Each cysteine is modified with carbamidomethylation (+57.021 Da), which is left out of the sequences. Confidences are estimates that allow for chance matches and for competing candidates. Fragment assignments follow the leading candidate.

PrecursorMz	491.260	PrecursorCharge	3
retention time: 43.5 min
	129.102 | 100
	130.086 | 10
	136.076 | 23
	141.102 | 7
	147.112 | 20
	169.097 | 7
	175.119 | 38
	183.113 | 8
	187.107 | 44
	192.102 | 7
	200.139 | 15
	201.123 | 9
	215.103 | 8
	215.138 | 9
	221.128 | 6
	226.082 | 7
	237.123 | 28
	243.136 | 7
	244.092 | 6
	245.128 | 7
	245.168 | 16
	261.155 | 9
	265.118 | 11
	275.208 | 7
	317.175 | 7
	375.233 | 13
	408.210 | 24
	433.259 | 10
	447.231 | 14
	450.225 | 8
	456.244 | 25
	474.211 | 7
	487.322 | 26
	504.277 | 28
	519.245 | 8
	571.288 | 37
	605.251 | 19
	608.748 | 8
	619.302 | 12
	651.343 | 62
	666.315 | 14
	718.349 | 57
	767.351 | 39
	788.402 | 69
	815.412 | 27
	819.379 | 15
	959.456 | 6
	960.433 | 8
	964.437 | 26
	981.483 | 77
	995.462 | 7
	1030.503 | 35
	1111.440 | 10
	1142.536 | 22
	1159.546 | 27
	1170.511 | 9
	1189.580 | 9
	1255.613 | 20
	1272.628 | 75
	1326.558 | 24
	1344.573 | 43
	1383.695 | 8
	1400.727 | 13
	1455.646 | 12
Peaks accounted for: 175.119 y(1), 375.233 y(3), 504.277 y(4), 651.343 y(5), 788.402 y(6), 1030.503 y(8), 1159.546 y(9), 1272.628 y(10), 1400.727 y(11), 200.139 b(2), 450.225 y(7)-NH3++, 1255.613 y(10)-NH3, 1383.695 y(11)-NH3, 183.113 b(2)-NH3
Proposed sequence: AKLENQHFETVR
Probability correct: 99%
Share of listed intensity explained: 31%
Bond coverage: 9 of 11
From protein: Tektin (g.24846, A0A1B6GLH9)
Measured neutral mass: 1470.758 Da
Stretches of unproven order: N5-Q6, T10-V11

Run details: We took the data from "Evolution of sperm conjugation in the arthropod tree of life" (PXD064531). Cleaved with trypsin. MS used: Orbitrap Fusion Lumos.